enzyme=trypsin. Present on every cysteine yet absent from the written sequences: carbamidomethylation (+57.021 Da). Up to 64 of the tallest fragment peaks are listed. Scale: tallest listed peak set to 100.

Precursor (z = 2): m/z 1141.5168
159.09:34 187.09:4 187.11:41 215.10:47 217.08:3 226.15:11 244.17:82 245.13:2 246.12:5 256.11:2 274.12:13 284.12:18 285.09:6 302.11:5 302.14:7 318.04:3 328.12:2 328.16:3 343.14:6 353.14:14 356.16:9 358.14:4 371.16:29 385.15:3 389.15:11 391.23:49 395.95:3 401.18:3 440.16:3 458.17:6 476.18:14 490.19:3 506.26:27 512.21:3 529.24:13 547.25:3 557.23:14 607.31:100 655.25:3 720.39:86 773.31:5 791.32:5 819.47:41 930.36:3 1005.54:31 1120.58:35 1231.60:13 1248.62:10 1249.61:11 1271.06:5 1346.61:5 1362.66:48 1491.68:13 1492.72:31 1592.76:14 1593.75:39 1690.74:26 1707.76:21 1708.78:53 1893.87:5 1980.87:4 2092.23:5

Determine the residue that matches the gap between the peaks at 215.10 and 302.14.
The two peaks differ by 87.04; this matches serine (S), residue mass 87.03.

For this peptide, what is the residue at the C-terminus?
K (lysine).

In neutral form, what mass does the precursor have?
From (m/z − 1.00728) × 2 we get 2281.019 Da.

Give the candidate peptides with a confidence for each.
DVSSWDTENQDWVITDFPK, 99%

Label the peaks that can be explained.
244.17: y2
391.23: y3
506.26: y4
607.31: y5
720.39: y6
819.47: y7
1005.54: y8
1248.62: y10
1362.66: y11
1592.76: y13
1707.76: y14
1893.87: y15
1980.87: y16
215.10: b2
302.14: b3
791.32: b7
226.15: y2-18
1231.60: y10-17
1690.74: y14-17
284.12: b3-18
371.16: b4-18
557.23: b5-18
773.31: b7-18
187.11: a2
217.08: int(DT)
246.12: int(SW-28)
256.11: int(SW-18)
274.12: int(SW)
358.14: int(NQD)
401.18: int(DWV)
476.18: int(SSWD)
490.19: int(SWDT)
529.24: int(QDWV)
159.09: Imm-W